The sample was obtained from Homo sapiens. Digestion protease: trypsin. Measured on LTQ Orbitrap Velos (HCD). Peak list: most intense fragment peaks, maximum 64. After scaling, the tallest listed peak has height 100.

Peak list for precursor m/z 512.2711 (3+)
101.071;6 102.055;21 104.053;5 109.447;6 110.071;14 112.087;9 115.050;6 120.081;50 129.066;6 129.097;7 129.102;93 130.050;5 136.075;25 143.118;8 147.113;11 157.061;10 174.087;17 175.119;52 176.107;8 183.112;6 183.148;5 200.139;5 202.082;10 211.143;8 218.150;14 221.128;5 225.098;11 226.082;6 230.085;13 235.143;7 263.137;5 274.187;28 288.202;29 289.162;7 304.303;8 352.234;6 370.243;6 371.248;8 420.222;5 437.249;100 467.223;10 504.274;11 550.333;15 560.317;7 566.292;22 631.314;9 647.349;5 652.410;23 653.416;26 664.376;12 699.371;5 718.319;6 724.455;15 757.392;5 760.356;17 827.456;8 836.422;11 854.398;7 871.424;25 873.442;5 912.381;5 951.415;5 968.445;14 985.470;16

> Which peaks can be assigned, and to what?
[(102.055, "imm E"), (112.087, "imm R-NH3"), (136.075, "imm Y"), (174.087, "a_2"), (175.119, "y_1"), (202.082, "b_2"), (274.187, "y_2"), (420.222, "y_3-NH3"), (437.249, "y_3"), (550.333, "y_4"), (631.314, "b_11++"), (647.349, "y_5-NH3"), (664.376, "y_5"), (699.371, "b_6"), (836.422, "y_7"), (854.398, "b_8-NH3"), (871.424, "b_8"), (968.445, "b_9-NH3"), (985.470, "b_9")]

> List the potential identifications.
1) NSLRVEGDNIYVR (0.99)

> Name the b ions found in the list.
b2, b6, b8, b9 and b11.